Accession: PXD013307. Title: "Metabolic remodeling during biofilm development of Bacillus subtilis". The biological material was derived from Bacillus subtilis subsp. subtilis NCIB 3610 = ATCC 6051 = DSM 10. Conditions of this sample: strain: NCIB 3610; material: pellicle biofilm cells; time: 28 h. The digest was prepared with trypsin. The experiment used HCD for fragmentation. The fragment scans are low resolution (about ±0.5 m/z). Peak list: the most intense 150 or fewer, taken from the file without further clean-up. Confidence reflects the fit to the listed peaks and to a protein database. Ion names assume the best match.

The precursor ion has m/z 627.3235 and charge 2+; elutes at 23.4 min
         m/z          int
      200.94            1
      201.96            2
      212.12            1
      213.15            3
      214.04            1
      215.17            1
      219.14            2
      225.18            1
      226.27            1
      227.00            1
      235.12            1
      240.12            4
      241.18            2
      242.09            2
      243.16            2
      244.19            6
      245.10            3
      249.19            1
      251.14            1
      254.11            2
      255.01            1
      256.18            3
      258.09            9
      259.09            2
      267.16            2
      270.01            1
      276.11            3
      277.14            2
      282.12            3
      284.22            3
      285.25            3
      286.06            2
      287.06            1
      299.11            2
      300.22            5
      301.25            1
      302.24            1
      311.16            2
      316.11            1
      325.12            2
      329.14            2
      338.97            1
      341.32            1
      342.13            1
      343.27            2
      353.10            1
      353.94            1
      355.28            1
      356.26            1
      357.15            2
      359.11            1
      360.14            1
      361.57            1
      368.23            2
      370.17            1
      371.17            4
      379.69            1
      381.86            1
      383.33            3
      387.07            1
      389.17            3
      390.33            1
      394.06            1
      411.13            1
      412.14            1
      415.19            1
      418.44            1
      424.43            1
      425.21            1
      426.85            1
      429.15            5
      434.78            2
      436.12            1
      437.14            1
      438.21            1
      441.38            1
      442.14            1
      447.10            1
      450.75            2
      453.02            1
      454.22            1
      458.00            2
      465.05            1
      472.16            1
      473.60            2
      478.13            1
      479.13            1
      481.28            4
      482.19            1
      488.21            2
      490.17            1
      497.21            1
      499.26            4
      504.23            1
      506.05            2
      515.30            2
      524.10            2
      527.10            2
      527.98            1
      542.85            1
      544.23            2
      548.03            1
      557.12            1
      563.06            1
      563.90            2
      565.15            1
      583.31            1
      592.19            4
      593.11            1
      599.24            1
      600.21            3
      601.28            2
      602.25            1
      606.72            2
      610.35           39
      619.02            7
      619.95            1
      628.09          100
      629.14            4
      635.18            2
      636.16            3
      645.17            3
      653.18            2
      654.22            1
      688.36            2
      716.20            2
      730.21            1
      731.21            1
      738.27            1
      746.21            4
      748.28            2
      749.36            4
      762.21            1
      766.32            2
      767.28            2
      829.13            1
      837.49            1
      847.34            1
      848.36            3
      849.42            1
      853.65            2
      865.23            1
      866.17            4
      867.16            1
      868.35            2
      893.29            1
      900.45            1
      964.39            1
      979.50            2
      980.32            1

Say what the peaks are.
276.11 → y2
389.17 → y3
499.26 → y8++
258.09 → b3
387.07 → b4
653.18 → b6
766.32 → b7
371.17 → y3-H2O
240.12 → b3-H2O
654.22 → b6 M+1

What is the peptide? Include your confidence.
EAGEHEIVIEK 99%